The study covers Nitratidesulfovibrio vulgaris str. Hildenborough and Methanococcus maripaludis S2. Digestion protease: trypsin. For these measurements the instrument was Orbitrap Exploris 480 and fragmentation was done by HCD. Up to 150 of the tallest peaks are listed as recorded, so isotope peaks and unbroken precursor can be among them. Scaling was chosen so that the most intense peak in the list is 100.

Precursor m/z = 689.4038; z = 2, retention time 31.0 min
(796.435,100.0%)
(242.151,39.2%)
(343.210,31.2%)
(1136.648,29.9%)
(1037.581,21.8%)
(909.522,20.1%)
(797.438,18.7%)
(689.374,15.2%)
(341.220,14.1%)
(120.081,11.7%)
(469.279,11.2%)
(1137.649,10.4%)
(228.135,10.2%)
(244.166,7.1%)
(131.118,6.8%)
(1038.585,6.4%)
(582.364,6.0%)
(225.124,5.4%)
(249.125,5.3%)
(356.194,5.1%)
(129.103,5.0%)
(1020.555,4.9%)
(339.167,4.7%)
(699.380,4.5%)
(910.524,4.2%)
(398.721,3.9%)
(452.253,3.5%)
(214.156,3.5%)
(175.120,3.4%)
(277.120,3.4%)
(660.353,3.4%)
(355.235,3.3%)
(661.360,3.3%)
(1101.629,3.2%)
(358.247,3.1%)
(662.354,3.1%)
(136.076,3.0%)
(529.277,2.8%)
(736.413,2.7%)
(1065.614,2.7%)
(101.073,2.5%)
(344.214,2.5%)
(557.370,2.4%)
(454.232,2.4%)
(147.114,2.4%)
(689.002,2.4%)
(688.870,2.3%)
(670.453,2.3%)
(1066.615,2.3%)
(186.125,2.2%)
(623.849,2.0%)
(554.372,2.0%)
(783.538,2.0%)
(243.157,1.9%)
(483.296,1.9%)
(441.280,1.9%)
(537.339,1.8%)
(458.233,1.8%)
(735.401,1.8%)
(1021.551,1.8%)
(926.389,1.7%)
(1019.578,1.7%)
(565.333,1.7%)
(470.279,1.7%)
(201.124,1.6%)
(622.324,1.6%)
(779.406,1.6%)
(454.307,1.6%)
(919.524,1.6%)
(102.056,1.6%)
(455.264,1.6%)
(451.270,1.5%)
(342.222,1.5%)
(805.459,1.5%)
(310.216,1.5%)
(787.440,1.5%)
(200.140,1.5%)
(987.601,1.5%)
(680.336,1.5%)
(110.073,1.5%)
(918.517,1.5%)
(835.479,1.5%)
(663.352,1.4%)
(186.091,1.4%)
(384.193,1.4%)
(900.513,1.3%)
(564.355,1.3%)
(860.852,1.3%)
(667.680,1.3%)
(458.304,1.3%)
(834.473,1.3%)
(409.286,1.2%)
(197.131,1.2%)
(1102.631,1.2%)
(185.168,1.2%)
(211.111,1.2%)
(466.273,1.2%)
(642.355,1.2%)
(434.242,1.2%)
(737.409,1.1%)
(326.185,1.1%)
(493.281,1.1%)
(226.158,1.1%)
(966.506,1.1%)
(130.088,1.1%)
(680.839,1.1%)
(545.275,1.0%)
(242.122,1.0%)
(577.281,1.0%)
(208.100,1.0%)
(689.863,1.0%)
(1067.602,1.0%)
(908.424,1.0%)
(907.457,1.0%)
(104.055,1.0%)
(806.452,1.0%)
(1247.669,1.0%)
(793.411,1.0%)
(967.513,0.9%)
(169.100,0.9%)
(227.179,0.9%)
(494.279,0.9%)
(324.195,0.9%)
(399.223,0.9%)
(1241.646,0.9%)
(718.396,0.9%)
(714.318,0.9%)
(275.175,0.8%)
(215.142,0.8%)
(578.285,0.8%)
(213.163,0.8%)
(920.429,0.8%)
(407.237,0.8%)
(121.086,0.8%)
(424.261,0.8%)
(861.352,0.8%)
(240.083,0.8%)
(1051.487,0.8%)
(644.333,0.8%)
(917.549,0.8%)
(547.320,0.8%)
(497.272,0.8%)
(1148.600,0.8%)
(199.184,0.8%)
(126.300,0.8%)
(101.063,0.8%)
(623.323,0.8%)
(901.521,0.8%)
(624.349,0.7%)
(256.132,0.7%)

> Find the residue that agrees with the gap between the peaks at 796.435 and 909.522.
A difference of 113.087 is observed; it matches leucine or isoleucine (L/I), residue mass 113.084.

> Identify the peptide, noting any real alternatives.
IQVQLPGLADPAR [99%]

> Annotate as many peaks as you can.
101.073: Imm-Q | 175.120: y1 | 200.140: int(QV-CO) | 214.156: a2 | 225.124: b2-NH3 | 228.135: int(QV) | 242.151: b2 | 243.157: b2+i | 324.195: b3-NH3 | 326.185: y3-NH3 | 341.220: b3 | 342.222: b3+i | 343.210: y3 | 344.214: y3+i | 356.194: int(QVQ) | 398.721: y8^2 | 399.223: y8^2+i | 451.270: b4-H2O | 452.253: b4-NH3 | 454.232: int(PGLAD) | 455.264: y9^2 | 458.233: y4 | 469.279: b4 | 470.279: b4+i | 529.277: y5 | 554.372: a5 | 564.355: b5-H2O | 565.333: b5-NH3 | 582.364: b5 | 623.849: y12-H2O^2 | 624.349: y12-H2O^2+i | 642.355: y6 | 699.380: y7 | 779.406: y8-NH3 | 796.435: y8 | 797.438: y8+i | 909.522: y9 | 910.524: y9+i | 1019.578: y10-H2O | 1020.555: y10-NH3 | 1021.551: y10-NH3+i | 1037.581: y10 | 1038.585: y10+i | 1136.648: y11 | 1137.649: y11+i

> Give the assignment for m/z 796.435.
m/z 796.435 represents y8, namely the last 8 residues (PGLADPAR), charge 1+.